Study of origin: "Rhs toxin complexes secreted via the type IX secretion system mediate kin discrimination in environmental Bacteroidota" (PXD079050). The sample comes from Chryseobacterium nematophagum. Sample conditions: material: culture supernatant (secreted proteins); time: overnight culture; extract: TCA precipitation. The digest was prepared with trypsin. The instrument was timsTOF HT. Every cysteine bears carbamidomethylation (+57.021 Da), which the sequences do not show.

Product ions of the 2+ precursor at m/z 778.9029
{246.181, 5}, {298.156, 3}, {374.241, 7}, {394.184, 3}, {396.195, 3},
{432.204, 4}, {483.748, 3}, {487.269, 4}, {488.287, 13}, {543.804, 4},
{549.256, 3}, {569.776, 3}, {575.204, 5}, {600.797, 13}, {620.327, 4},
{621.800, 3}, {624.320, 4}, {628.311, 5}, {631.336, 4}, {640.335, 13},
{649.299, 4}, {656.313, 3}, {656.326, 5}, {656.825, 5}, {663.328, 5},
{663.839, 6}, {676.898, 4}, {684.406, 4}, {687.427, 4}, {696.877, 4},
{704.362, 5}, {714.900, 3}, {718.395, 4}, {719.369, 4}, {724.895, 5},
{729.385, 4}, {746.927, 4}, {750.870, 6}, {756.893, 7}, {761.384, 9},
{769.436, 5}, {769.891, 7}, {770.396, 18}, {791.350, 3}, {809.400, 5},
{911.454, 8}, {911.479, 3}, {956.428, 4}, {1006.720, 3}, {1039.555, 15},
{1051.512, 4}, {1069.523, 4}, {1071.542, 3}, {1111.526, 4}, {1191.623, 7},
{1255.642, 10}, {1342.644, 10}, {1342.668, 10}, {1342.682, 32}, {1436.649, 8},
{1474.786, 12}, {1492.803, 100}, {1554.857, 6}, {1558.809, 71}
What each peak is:
246.181  y2 +VK
374.241  y3 +Q
488.287  y4 +N
911.454  y7 +YM(+15.99)I
1039.555  y8 +K
1255.642  y10 +SE
628.311  y10^2
1342.668  y11 +S
809.400  b7
956.428  b8 +M(+15.99)
1069.523  b9 +I
656.313  b11^2 +NQ
684.406  y6-CH4SO
663.328  y11-NH3^2
719.369  y12-H2O^2
396.195  b7-H2O^2
1051.512  b9-H2O
769.891  precursor-H2O^2
770.396  precursor-NH3^2
Match: TLSSEKYM(+15.99)INQVK (confidence 0.99)
PTMs: oxidation on M8
Elemental formula: C67H113N17O23S
Calculated monoisotopic mass: 1555.7916 Da
Error: -0.2 ppm
Cleavages seen: 9 of 12
Neutral mass: 1555.791 Da